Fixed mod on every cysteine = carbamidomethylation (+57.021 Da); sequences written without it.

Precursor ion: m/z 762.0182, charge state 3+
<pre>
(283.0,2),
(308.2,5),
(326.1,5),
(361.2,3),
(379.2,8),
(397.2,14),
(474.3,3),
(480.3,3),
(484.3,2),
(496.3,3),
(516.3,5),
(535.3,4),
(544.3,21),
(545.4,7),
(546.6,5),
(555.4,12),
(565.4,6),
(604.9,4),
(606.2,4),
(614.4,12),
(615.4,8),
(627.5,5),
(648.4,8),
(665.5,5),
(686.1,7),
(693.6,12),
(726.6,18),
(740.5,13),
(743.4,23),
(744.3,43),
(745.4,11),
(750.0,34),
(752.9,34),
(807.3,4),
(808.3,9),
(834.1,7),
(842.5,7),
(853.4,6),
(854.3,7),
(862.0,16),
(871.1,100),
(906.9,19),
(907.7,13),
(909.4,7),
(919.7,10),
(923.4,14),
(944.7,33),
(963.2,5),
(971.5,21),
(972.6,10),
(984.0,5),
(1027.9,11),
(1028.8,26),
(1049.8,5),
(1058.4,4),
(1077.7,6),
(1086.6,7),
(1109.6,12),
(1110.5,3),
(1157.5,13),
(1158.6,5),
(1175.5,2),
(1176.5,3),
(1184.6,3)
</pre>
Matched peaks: y5 565.4; y7 +GA 693.6; y8 +D 808.3; y9 +D 923.4; y10 +W 1109.6; y10 2+ 555.4; y11 2+ +V 604.9; y16 2+ 842.5; y17 2+ +G 871.1; y18 2+ +F 944.7; b3 +(pyro)-QLT 326.1; b4 +A 397.2; b5 +F 544.3; b12 1175.5; y17-H2O 2+ 862.0; b3-H2O 308.2; b4-H2O 379.2; b11-H2O 1058.4; b12-H2O 1157.5; a5 516.3; b5 M+1 545.4; y10 M+1 1110.5; b12-H2O M+1 1158.6
Suggested sequence: (pyro)-QLTAFGSDDGTVWDDGAYVGVK (very strong, 99%)
Formula: C102H146N24O36
Intensity explained: 43%
Bond coverage: 10 of 21
Protein's organism: Arabidopsis thaliana
Neutral mass: 2283.033 Da

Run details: This sample is of Arabidopsis thaliana origin. Digestion protease: trypsin. Note that the instrument was LTQ Orbitrap Velos. Fragment tolerance: 0.5 m/z.